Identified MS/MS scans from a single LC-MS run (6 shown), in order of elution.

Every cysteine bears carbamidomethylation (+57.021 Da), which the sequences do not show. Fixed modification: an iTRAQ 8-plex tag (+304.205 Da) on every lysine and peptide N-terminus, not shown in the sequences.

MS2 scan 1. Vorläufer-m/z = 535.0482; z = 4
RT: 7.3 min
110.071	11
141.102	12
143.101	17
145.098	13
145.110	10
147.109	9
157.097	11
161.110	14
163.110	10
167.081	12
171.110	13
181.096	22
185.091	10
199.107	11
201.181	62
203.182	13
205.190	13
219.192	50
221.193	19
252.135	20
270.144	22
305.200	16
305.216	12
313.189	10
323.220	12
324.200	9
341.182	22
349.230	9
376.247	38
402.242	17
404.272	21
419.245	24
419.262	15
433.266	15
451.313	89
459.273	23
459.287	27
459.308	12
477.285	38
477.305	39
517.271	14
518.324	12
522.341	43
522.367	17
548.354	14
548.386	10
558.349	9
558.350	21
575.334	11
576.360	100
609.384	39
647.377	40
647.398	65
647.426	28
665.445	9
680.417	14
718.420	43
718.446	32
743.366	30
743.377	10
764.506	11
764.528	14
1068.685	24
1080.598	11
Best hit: ATVAAPTAAPSTNASAK [secure]
Molecular formula: C78[13C]14H157N25[15N]2O30
Precursor error: -17.0 ppm
Matched peaks: 252.135: int. APT-H2O, 270.144: int. APT, 305.200: y3^2, 305.216: cleaved tag, 341.182: int. AAPT, 376.247: b1, 451.313: y1, 459.287: b2-H2O, 477.305: b2, 522.367: y2, 548.354: a3, 558.350: b3-H2O, 576.360: b3, 609.384: y3, 647.398: b4, 680.417: y4, 718.446: b5

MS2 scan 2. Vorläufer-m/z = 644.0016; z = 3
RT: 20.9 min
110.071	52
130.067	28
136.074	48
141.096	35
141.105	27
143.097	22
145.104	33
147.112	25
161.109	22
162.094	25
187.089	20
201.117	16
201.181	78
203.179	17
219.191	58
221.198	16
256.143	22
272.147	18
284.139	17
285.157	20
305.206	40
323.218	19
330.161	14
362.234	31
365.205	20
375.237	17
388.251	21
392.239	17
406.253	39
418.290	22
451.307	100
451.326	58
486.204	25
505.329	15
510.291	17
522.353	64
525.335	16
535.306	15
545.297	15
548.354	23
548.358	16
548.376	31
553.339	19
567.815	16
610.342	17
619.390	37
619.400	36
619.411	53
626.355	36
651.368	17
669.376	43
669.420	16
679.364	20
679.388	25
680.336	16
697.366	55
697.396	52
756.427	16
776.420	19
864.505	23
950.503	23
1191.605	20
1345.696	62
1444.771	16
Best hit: TFGSPWSDEPAK [secure]
Molecular formula: C74[13C]14H132N20[15N]2O26
Precursor error: -13.7 ppm
Matched peaks: 406.253: b1, 451.326: y1, 486.204: int. PWSD, 505.329: y2-NH3, 522.353: y2, 525.335: a2, 535.306: b2-H2O, 553.339: b2, 610.342: b3, 619.411: y3, 679.364: b4-H2O, 680.336: y10-H2O^2, 697.396: b4, 776.420: b5-H2O, 950.503: y6

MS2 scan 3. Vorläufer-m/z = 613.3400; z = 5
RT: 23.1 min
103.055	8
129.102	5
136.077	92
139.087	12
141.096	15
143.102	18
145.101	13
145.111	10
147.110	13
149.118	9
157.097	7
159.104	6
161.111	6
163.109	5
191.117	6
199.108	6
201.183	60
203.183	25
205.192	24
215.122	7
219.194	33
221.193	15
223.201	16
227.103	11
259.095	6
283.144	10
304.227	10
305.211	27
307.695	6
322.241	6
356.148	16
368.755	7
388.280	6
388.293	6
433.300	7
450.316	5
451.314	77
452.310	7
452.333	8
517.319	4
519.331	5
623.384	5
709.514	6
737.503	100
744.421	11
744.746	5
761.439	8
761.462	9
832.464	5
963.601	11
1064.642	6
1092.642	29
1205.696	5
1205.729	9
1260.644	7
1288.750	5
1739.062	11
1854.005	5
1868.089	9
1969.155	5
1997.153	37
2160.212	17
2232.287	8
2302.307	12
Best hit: KPEEITKEEYAAFYK [secure]
Molecular formula: C114[13C]28H224N30[15N]4O39
Precursor error: -25.3 ppm
Matched peaks: 136.077: Y immonium, 199.108: int. PE-CO, 227.103: int. PE, 305.211: cleaved tag, 307.695: y2^2, 356.148: int. PEE, 433.300: y1-H2O, 451.314: y1, 452.310: y1 iso1, 623.384: b8^3, 709.514: a1, 737.503: b1, 744.421: b11^3, 744.746: b11^3 iso1, 761.439: y3, 832.464: y4, 963.601: b3, 1064.642: a4, 1092.642: b4, 1205.729: b5, 1288.750: b6-H2O, 1739.062: b7, 1868.089: b8, 1969.155: a9, 1997.153: b9, 2160.212: b10, 2302.307: b12

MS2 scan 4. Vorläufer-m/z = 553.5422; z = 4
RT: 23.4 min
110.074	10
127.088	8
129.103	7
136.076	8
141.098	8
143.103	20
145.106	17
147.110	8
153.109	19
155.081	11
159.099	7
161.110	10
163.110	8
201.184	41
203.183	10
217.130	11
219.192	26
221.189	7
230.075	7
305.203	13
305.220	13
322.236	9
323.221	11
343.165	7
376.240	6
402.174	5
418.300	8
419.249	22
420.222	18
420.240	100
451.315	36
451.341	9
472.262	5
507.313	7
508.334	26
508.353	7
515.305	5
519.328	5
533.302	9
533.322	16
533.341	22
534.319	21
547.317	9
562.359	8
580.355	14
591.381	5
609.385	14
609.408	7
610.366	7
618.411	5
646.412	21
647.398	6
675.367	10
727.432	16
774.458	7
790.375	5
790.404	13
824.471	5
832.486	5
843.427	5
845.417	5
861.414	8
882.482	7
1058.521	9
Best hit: NQQDAQSAINDLTGK [secure]
Molecular formula: C78[13C]14H155N27[15N]2O33
Precursor error: -16.1 ppm
Matched peaks: 305.203: y3^2, 343.165: int. IND, 419.249: b1, 451.315: y1, 508.334: y2, 519.328: a2, 547.317: b2, 591.381: y3-H2O, 609.385: y3, 647.398: a3, 675.367: b3, 790.404: b4, 843.427: b5-H2O, 861.414: b5, 1058.521: b7-H2O
Likely also present: DIIQGPFEK, charge 3, m/z 552.32; its peaks: 533.322: b2, 580.355: y2, 646.412: b3, 727.432: y3, 774.458: b4, 824.471: y4

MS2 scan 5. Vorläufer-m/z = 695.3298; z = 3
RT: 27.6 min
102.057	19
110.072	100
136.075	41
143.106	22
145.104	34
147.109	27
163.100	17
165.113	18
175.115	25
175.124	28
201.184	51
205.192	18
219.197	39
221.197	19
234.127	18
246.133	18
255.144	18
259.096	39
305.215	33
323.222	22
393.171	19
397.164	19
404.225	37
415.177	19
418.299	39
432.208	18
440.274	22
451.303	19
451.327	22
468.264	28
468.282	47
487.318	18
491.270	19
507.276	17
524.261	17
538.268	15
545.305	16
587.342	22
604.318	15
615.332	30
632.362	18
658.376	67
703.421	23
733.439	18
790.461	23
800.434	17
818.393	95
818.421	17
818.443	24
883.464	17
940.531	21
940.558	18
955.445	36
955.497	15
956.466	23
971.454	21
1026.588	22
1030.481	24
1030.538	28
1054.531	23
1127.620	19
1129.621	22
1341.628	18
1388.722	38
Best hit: YFQGTEVHCILCPR [secure]
Molecular formula: C85[13C]7H142N25[15N]O25S2
Precursor error: -29.3 ppm
Matched peaks: 102.057: E immonium, 110.072: H immonium, 136.075: Y immonium, 175.115: y1, 255.144: y2-NH3, 305.215: cleaved tag, 397.164: int. VHC, 415.177: y3-NH3, 432.208: y3, 440.274: a1, 468.282: b1, 545.305: y4, 587.342: a2, 615.332: b2, 658.376: y5, 800.434: b4, 818.393: y6, 818.421: b11-NH3^2, 883.464: b5-H2O, 955.445: y7, 955.497: b13^2, 1030.538: b6, 1054.531: y8, 1129.621: b7, 1341.628: y11

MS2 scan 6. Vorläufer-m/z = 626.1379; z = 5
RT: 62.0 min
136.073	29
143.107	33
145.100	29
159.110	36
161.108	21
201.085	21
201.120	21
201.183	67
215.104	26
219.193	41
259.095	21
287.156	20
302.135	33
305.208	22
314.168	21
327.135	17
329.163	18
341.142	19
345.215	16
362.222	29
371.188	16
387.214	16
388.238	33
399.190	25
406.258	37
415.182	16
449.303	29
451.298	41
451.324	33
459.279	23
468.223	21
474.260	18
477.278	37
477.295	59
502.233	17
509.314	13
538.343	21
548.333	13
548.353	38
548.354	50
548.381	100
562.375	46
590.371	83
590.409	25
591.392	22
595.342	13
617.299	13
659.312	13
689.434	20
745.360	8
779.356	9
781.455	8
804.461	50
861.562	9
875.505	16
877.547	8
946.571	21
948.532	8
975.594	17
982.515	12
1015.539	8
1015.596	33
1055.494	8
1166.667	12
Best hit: TALVDAASVSSLMTTTEAVIAELPK [probable]
Molecular formula: C123[13C]14H236N32[15N]2O45S
Precursor error: -26.3 ppm
Matched peaks: 302.135: int. TEA, 305.208: cleaved tag, 314.168: int. IAE, 406.258: b1, 449.303: a2, 451.324: y1, 459.279: b2-H2O, 477.295: b2, 548.381: y2, 562.375: a3, 590.371: b3, 689.434: b4, 804.461: b5, 861.562: y5, 875.505: b6, 946.571: b7, 1015.596: b8-H2O

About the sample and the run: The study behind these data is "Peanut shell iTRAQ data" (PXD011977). Sample source (organism): Arachis hypogaea. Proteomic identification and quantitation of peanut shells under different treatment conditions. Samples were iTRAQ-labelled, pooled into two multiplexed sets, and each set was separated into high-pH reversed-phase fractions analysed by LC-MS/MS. Enzyme used for proteolysis: trypsin. Recorded on TripleTOF 5600.